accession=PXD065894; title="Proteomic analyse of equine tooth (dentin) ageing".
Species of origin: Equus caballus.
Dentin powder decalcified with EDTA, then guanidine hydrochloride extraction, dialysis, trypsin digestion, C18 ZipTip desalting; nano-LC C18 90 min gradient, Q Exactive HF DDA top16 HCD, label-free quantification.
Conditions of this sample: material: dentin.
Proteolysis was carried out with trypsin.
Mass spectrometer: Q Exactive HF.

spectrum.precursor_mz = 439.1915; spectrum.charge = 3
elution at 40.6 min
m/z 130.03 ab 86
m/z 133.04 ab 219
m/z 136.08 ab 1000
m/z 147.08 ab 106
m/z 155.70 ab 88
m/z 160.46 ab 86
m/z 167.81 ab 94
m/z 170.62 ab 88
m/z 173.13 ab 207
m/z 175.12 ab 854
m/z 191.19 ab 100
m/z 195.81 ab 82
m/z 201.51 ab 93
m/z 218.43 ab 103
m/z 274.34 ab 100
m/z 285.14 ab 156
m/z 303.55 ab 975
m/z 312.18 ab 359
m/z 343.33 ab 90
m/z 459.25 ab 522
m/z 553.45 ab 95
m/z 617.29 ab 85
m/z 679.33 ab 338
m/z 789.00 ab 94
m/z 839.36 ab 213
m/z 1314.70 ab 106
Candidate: M[+15.9949]ESLC[+57.0215]GYFHR
Est. probability: 99%
Modified residues: oxidation on M1 and carbamidomethylation on C5
Formula: C56H82N16O17S2
Calculated monoisotopic mass: 1314.5485 Da
Precursor mass error: +3.1 ppm
Intensity explained: 58%
Cleavages seen: 5 of 9
Taxon: Equus caballus
Termini: one end was not made by the enzyme
Order not fixed by the main ion series: M1-L4, G6-Y7
Ion assignments: 175.12 is y1, 312.18 is y2, 459.25 is y3, 679.33 is y5, 839.36 is y6, 285.14 is int FH, 133.04 is imm C(cam), 136.08 is imm Y